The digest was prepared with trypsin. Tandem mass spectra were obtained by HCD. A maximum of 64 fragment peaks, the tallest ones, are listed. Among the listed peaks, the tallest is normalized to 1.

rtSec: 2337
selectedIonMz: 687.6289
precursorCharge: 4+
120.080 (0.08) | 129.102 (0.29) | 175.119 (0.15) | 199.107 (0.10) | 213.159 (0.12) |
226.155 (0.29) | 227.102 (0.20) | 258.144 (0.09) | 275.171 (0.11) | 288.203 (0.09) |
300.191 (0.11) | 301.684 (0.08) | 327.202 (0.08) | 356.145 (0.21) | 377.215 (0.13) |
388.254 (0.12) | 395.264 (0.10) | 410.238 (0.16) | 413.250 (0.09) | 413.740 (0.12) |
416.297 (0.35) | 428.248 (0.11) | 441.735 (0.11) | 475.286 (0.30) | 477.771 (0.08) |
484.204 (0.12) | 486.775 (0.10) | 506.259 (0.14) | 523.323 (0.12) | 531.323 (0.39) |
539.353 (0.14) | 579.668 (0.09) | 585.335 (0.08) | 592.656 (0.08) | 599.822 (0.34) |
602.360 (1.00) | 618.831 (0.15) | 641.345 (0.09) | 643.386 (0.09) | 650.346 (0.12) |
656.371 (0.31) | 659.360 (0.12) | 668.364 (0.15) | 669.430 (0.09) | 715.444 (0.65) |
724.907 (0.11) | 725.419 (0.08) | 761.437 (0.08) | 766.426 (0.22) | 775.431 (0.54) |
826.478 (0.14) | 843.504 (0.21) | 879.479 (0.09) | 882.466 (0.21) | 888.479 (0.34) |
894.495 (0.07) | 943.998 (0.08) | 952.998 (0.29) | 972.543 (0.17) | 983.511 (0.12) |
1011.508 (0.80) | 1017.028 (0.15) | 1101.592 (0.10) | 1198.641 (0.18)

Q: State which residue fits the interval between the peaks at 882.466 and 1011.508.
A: The residue matching the gap of 129.042 is glutamate (E), residue mass 129.043.

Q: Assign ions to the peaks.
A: {"175.119": "y1+", "199.107": "int TP", "213.159": "int VL", "226.155": "int PK", "227.102": "int EP", "288.203": "y2+", "301.684": "y5++", "356.145": "int EEP", "377.215": "b6++", "413.250": "y7-H2O++", "413.740": "y7-NH3++", "416.297": "y3+", "428.248": "int LADK", "441.735": "b7++", "477.771": "y8-H2O++", "484.204": "int PEEQ", "486.775": "y8++", "506.259": "b8++", "531.323": "y4+", "539.353": "int PKVLT", "579.668": "y15+++", "585.335": "y5-NH3+", "592.656": "b15+++", "599.822": "y10++", "602.360": "y5+", "618.831": "b10++", "641.345": "y11-H2O++", "650.346": "y11++", "656.371": "b5+", "659.360": "b11-H2O++", "668.364": "b11++", "715.444": "y6+", "724.907": "b12++", "766.426": "b13-H2O++", "775.431": "b13++", "826.478": "y7-NH3+", "843.504": "y7+", "879.479": "b15-H2O++", "882.466": "b7+", "888.479": "b15++", "943.998": "b16-H2O++", "952.998": "b16++", "972.543": "y8+", "983.511": "a8+", "1011.508": "b8+", "1017.028": "b17++", "1101.592": "y9+", "1198.641": "y10+"}

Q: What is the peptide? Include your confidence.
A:
1. KRLEEPEEPKVLTPEEQLADKLR - 99%

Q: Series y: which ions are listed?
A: y1, y2, y3, y4, y5, y6, y7, y8, y9, y10, y11 and y15.

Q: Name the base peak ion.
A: For m/z 602.360, the assignment is y5+: the last 5 residues (ADKLR), charge 1+.